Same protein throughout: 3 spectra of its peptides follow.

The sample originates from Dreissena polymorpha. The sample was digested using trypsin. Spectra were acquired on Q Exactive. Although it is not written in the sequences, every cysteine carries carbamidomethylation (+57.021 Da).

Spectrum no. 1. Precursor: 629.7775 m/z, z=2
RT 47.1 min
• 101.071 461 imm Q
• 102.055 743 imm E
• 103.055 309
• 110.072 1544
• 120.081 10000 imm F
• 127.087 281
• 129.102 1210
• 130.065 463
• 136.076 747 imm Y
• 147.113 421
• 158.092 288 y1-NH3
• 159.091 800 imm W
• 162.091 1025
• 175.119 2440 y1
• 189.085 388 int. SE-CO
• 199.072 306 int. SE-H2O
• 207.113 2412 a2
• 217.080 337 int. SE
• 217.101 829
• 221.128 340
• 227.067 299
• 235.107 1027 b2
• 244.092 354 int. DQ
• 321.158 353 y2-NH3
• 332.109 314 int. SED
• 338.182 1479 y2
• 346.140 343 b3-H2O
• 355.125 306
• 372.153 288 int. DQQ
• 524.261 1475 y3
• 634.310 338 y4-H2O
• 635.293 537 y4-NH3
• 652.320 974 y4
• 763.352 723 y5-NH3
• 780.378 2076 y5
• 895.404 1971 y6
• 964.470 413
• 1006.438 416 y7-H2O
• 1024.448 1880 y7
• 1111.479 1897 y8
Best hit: FSEDQQWYR
Probability: 99%

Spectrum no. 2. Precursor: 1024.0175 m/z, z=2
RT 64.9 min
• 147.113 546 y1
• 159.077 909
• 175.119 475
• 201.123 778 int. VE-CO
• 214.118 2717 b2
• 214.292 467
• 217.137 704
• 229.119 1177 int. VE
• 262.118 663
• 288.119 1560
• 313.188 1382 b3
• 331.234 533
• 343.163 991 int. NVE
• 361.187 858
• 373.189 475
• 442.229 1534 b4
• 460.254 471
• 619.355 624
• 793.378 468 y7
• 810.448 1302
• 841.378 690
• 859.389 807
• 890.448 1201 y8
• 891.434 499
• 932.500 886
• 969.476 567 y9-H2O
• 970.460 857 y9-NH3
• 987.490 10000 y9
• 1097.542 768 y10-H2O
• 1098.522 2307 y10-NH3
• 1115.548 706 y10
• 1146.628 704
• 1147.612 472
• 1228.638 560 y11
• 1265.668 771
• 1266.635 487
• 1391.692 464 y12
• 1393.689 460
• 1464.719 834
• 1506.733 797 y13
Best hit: VNVEVDYIQPPNQGFAEK
Probability: 90%

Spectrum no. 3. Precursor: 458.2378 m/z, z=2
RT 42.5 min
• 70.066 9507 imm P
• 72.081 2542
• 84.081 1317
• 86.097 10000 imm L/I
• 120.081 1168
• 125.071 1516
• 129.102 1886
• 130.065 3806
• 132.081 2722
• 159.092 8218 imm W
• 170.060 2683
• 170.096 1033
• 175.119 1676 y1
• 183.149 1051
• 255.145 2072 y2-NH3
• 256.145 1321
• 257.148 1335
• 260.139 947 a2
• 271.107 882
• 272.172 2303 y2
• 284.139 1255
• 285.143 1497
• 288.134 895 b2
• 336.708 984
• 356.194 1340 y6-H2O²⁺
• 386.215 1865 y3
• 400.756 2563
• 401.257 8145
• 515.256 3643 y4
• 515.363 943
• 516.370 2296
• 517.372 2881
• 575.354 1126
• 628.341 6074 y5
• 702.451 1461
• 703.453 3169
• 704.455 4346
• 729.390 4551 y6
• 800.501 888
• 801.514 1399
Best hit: WTIENPR
Probability: 99%

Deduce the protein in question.
Staphylococcal nuclease domain-containing protein 1 (DPMN_051193, A0A9D4CJC2).

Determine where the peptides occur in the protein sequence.
WTIENPR (174-180), VNVEVDYIQPPNQGFAEK (418-435), FSEDQQWYR (736-744).

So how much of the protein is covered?
That is 34 of 907 residues, so 4%.